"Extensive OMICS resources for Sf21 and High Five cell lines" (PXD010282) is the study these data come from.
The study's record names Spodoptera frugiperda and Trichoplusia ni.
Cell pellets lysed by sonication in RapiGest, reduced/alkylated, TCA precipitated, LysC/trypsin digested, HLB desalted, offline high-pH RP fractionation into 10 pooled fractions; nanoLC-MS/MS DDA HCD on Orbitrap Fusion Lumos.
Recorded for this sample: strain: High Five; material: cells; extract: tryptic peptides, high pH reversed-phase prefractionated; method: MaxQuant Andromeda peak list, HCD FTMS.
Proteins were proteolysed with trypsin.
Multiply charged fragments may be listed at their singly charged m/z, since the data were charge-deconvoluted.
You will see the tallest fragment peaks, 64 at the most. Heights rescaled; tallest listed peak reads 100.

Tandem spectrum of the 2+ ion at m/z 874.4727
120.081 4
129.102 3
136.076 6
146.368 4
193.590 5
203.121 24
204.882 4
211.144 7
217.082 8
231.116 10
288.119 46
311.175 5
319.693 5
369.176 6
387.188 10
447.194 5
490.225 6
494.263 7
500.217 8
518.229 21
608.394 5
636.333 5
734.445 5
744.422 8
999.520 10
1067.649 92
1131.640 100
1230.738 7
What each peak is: 494.263 is y(4); 1131.640 is y(10); 231.116 is b(2); 447.194 is b(4); 518.229 is b(5); 129.102 is y(1)-H2O; 744.422 is y(7)-CH4SO; 1067.649 is y(10)-CH4SO; 500.217 is b(5)-H2O; 203.121 is a(2); 211.144 is internal-PL; 217.082 is internal-SE; 288.119 is internal-SEA; 387.188 is internal-VSEA
Peptide matches: {"MVSEAVPLINSLLM[Oxidation]SK": "90%"}
Mods: oxidation on M14 | Chemical formula: C76H134N18O24S2 | Bonds covered: 5 of 15 | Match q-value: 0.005 | Organism: Trichoplusia ni | Order not fixed by the main ion series: M1-V2, S3-E4, P7-L12, L13-K16